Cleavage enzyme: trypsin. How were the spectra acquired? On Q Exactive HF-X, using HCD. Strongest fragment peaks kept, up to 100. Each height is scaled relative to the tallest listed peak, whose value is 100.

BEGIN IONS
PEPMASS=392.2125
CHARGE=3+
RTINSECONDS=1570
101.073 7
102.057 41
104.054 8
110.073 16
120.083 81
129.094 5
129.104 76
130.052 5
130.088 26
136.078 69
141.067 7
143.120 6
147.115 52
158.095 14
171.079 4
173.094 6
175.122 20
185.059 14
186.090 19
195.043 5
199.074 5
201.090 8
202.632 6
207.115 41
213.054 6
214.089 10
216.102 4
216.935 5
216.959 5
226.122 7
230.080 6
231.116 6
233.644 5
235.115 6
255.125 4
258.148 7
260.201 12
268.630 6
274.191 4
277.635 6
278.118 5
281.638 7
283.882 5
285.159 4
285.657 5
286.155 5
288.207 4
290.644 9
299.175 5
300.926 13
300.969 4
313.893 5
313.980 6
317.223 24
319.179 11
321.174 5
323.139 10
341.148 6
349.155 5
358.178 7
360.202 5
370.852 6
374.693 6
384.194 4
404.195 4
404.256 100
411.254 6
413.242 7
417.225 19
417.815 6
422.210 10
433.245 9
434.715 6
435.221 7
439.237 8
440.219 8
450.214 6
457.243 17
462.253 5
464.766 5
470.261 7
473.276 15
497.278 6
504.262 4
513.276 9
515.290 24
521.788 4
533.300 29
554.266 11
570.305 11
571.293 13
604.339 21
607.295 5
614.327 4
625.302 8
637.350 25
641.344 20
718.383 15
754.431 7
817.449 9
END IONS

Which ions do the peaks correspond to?
147.115 is y1 +K; 260.201 is y2 +L; 317.223 is y3 +G; 404.256 is y4 +S; 202.632 is y4²⁺; 533.300 is y5 +E; 604.339 is y6 +A; 718.383 is y7 +N; 817.449 is y8 +V; 473.276 is y9²⁺ +K; 230.080 is b2 +DN; 358.178 is b3 +K; 457.243 is b4 +V; 571.293 is b5 +N; 129.104 is y1-H2O; 130.088 is y1-NH3; 515.290 is y5-H2O; 258.148 is y5-H2O²⁺; 464.766 is y9-NH3²⁺; 521.788 is y10-NH3²⁺; 213.054 is b2-NH3; 341.148 is b3-NH3; 171.079 is b3-NH3²⁺; 439.237 is b4-H2O; 440.219 is b4-NH3; 554.266 is b5-NH3; 277.635 is b5-NH3²⁺; 625.302 is b6-NH3; 285.159 is internal VNA; 102.057 is immonium E

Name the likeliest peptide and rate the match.
DNKVNAESGLK
Assignment confidence: very high

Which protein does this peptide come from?
Phosphoenolpyruvate-protein phosphotransferase (ptsP, A0A5F0N0H4, Carnobacterium divergens), residues 96 to 106 (shared; other genes: 1).

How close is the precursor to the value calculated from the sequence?
The error is +14.2 ppm, given a calculated m/z of 392.2069.

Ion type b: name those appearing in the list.
b2, b3, b4 and b5.

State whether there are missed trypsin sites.
1: after K3.